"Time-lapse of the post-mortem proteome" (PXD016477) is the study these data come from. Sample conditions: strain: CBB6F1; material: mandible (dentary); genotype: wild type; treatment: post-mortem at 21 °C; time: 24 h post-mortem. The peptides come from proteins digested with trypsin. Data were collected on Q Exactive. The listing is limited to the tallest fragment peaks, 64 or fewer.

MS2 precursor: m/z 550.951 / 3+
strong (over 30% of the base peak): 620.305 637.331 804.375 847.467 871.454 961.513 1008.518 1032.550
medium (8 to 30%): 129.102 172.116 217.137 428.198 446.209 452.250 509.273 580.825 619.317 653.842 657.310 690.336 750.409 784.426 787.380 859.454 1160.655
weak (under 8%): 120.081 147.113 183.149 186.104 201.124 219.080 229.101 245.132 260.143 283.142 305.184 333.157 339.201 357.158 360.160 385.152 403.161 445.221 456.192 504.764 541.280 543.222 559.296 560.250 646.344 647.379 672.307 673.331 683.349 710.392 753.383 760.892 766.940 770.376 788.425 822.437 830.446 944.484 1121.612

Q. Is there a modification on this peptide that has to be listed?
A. No, there is none to report.

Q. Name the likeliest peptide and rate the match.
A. MLDMKANPIQGFSAK
How sure: 0.99

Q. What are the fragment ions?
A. {"y8": 847.467, "y10": 1032.550, "y6": 637.331, "y6-NH3": 620.305, "y9": 961.513, "b7": 804.375, "y5": 509.273, "a2": 217.137, "y6-H2O": 619.317, "y7": 750.409, "y11++": 580.825, "y11": 1160.655, "int(DMKA)": 446.209, "b6": 690.336, "y1-H2O": 129.102, "y4": 452.250, "y12++": 646.344, "y8-NH3": 830.446, "b3": 360.160, "y9-NH3": 944.484, "y3": 305.184, "int(PIQ)": 339.201, "b2": 245.132, "int(QGF)": 333.157, "int(ANP)": 283.142, "Imm-F": 120.081, "int(MKAN)": 445.221, "int(MK)": 260.143, "y1": 147.113, "y2-NH3": 201.124}

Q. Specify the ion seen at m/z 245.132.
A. The peak at m/z 245.132 comes from b2, that is, the first 2 residues (ML), charge 1+.

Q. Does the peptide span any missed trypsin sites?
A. The number of missed sites is 1: after K5.

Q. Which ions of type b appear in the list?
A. b2, b3, b6 and b7.